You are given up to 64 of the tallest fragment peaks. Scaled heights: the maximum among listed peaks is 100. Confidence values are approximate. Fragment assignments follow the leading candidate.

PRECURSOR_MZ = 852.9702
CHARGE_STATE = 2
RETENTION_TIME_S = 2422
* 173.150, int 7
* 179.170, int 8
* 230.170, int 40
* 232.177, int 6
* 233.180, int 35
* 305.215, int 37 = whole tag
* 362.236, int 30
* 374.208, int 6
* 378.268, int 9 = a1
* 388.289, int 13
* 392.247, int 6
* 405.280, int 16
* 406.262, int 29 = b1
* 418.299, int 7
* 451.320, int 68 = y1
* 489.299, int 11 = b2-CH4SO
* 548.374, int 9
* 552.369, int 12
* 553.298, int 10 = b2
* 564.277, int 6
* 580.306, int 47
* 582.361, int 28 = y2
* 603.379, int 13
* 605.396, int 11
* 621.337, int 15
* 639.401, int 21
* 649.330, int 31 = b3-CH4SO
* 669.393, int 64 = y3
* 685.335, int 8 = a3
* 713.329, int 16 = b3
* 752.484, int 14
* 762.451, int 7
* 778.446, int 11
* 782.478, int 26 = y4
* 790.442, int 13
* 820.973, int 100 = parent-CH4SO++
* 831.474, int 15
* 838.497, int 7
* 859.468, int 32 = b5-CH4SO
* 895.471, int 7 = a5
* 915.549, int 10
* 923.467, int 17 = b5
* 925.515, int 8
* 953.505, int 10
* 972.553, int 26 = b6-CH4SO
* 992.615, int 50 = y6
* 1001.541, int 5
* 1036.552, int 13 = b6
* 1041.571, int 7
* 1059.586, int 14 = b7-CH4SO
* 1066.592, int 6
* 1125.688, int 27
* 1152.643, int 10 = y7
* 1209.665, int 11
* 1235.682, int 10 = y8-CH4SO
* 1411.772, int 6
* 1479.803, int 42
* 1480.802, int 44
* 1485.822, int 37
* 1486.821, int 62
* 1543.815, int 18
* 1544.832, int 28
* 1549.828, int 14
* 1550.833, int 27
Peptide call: [TMTpro]-TM[Oxidation]C[Carbamidomethyl]PLLSMK[TMTpro]
Conf.: 99%
Modifications: a TMTpro tag on the N-terminus, oxidation on M2, carbamidomethylation on C3 and a TMTpro tag on K9
Elemental formula: C61[13C]14H131N13[15N]4O20S3
Precursor mass error: -0.6 ppm
Backbone bonds with an ion: 7 of 8
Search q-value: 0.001
Precursor neutral mass: 1703.926 Da
Residues whose order the peaks leave open: P4-L5

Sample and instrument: Taxonomy: Homo sapiens. Sample conditions: material: cells; health: childhood B cell precursor acute lymphoblastic leukemia; extract: soluble protein after heat treatment; fraction: 56. Peptides were generated by digestion with trypsin. Spectra were recorded on Q Exactive HF using HCD fragmentation.